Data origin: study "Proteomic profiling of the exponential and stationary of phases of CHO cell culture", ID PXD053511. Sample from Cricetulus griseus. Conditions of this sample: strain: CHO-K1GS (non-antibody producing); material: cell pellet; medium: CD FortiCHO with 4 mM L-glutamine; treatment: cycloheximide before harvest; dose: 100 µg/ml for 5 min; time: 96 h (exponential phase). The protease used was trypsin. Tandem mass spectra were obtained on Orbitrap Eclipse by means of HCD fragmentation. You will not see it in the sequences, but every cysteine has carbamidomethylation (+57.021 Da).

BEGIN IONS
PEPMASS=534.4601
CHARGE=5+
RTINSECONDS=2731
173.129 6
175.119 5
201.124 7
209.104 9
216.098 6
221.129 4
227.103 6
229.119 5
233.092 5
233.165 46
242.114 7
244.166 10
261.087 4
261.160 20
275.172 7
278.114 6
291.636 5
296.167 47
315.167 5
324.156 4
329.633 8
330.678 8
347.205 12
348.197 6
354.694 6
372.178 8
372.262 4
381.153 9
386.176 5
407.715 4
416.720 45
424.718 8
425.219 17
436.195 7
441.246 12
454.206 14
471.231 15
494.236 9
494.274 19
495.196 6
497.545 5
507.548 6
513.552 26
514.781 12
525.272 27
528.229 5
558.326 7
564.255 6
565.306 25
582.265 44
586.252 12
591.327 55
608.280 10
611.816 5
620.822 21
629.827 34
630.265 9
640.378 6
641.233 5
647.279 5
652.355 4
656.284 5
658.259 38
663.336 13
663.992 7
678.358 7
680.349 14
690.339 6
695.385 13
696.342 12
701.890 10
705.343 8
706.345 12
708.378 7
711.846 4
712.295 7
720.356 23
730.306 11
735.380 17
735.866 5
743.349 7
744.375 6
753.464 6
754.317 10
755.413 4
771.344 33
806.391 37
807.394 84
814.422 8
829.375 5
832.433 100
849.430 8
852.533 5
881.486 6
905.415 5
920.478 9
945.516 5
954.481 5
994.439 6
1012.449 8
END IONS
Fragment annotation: 209.104 [b2], 244.166 [y2], 291.636 [b6^2], 315.167 [internal-ADK], 324.156 [internal-PPE], 348.197 [y6^2], 372.262 [y3], 436.195 [b5-H2O], 441.246 [y8^2], 454.206 [b5], 514.781 [y9^2], 558.326 [y5], 564.255 [b6-H2O], 565.306 [y10^2], 582.265 [b6], 586.252 [internal-PPEFD], 620.822 [y11-H2O^2], 629.827 [y11^2], 647.279 [b13-H2O^2], 656.284 [b13^2], 663.992 [y18^3], 678.358 [y6-NH3], 695.385 [y6], 696.342 [y19^3], 881.486 [y8], 905.415 [b9]
Best candidate: AHSSAQPPEFDSGVETFSVHADKPK (confidence 0.99)
Modified residues: none; Error: +2.8 ppm; Observed mass: 2667.264 Da; Order not fixed by the main ion series: A1-H2, S3-A5, P8-E9, F10-G13, S18-V19, A21-D22, P24-K25
Probable co-eluting peptide: YNDQHIPGSPFTAR (3+), giving 175.119 [y1], 278.114 [b2], 347.205 [y3], 494.274 [y4], 591.327 [y5], 658.259 [b5], 735.380 [y7], 771.344 [b6], 832.433 [y8], 945.516 [y9], 1012.449 [b9]